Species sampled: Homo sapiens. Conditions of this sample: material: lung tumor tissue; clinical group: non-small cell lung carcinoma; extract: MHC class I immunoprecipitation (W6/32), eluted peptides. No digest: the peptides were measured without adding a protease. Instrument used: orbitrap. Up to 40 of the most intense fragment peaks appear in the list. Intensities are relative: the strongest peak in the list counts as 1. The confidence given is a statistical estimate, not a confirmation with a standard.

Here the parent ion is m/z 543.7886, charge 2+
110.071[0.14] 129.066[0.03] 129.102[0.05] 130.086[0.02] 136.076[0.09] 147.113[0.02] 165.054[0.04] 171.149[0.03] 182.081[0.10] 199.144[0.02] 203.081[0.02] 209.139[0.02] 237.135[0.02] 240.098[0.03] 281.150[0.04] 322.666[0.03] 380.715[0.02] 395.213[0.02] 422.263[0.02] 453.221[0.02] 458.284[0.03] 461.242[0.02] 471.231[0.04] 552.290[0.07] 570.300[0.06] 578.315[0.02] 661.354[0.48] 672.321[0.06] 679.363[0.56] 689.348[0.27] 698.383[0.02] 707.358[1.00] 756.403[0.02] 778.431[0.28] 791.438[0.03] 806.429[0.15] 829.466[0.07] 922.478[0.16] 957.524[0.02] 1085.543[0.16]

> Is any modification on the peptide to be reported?
No, there is none to report.

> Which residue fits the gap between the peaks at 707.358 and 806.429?
Delta = 99.071; match: valine (V) (residue mass 99.068).

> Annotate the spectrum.
110.071 = imm H, 136.076 = imm Y, 171.149 = internal VV-CO, 182.081 = y1, 199.144 = internal VV, 209.139 = internal VH-CO, 237.135 = internal VH, 240.098 = b2-H2O, 281.150 = y2, 453.221 = b4-H2O, 471.231 = b4, 552.290 = b5-H2O, 570.300 = b5, 679.363 = a6, 689.348 = b6-H2O, 707.358 = b6, 778.431 = a7, 806.429 = b7, 829.466 = y7, 957.524 = y8

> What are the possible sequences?
EQGRVHVVY
Est. probability: 0.99
Alternatives: -

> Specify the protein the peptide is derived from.
A disintegrin and metalloproteinase with thrombospondin motifs 2 (ADAMTS2, O95450), residues 204 to 212.

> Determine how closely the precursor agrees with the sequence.
The calculated m/z is 543.7882, so the error is +0.8 ppm.

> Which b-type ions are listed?
b4, b5, b6 and b7.